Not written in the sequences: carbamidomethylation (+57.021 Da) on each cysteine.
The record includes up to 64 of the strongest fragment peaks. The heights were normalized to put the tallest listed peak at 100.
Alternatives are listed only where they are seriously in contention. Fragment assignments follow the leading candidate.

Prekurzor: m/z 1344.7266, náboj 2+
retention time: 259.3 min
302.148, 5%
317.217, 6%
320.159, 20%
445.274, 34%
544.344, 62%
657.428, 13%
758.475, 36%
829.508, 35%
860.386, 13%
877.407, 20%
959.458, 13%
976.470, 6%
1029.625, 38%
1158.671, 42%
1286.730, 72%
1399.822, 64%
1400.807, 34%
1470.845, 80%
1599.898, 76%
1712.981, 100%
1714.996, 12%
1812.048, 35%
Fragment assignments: 317.217 = y3 +AVK; 445.274 = y4 +Q; 544.344 = y5 +V; 657.428 = y6 +I; 758.475 = y7 +T; 829.508 = y8 +A; 1029.625 = y10 +SL; 1158.671 = y11 +E; 1286.730 = y12 +Q; 1399.822 = y13 +L; 1470.845 = y14 +A; 1599.898 = y15 +E; 1712.981 = y16 +L; 1812.048 = y17 +V; 320.159 = b3 +AFT; 877.407 = b8; 976.470 = b9 +V; 302.148 = b3-H2O; 860.386 = b8-NH3; 959.458 = b9-NH3
Proposed sequence: AFTLNSNEVLEALQESLATIVQAVK - confident, 99%
Mods: none; Theoretical neutral mass: 2687.4382 Da; Protein: Cell shape-determining protein MreB (mreB, Q88PB7); Protein positions: 273-297; Precursor neutral mass: 2687.439 Da; Residues the ladder does not order: A1-T3, L4-E8, S16-L17, A23-K25

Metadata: The sample was taken from Pseudomonas putida KT2440. Conditions of this sample: strain: PaW85 (KT2440 isogenic); material: whole cells; genotype: truA deletion; medium: M9 glucose + casamino acids; time: mid-log phase. Protease: trypsin. The instrument used was LTQ Orbitrap XL.